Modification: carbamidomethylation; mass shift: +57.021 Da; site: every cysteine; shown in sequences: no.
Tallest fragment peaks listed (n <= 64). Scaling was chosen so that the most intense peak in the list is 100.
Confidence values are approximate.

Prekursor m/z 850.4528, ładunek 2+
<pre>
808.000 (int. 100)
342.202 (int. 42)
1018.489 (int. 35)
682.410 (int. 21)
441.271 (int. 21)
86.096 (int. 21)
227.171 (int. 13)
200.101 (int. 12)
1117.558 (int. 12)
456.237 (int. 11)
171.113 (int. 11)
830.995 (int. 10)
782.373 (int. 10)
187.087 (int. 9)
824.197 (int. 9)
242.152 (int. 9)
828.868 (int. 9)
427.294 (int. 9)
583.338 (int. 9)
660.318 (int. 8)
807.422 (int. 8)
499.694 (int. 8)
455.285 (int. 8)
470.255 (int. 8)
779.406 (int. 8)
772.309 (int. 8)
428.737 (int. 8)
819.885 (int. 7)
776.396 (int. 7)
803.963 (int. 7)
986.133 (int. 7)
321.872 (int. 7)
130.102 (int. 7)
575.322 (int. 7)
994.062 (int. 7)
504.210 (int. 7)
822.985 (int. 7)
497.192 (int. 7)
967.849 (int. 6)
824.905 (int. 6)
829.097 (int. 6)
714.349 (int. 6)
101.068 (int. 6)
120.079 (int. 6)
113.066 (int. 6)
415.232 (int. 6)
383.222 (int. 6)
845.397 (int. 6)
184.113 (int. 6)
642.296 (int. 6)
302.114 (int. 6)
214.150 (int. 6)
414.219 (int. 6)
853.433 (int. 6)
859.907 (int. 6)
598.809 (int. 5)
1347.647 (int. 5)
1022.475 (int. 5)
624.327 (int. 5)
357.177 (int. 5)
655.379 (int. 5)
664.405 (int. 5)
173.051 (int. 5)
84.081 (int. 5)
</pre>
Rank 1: LLDIQVPNFPADETK - 0.90
Mass error: +4.8 ppm | Intensity explained: 27% | Bond coverage: 5 of 14 | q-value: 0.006 | Residues whose order the peaks leave open: L1-D3, P7-F9, P10-K15
Peaks accounted for: imm. K-NH3 84.081; imm. L/I 86.096; imm. F 120.079; b3 342.202; internal-DIQ 357.177; b4 455.285; b5 583.338; y6 660.318; b6-H2O 664.405; b6 682.410; y9 1018.489; y10 1117.558

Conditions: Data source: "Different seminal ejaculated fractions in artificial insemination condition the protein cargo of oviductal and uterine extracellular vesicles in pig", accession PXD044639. The sample was obtained from Sus scrofa domesticus. Sample details: strain: Large White x Landrace crossbred sows; time: day 6 after onset of estrus or insemination; method: Agilent 6550 Q-TOF, reversed-phase C18, positive ESI, auto MS/MS. Protease: trypsin. MS/MS fragmentation: CID.